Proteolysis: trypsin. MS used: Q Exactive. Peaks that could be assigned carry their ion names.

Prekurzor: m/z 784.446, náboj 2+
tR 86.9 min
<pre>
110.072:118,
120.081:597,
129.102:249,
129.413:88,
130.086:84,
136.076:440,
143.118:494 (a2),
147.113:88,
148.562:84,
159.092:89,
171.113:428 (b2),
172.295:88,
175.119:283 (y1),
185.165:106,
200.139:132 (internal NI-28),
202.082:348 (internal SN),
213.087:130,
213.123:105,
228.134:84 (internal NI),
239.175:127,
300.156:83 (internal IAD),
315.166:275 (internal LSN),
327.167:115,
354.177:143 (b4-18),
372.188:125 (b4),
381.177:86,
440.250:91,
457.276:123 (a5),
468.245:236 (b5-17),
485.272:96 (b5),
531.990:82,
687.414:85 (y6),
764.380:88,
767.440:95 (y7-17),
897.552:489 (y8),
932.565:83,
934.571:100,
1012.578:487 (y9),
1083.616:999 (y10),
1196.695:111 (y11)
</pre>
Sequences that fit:
1. GLSNIADIPGLTQLR: high, 99%
Mods: none | Monoisotopic mass: 1566.8730 Da | Bonds covered: 7 of 14 | Order taken from the database: G1-L2, S3-N4, I8-P9, G10-L14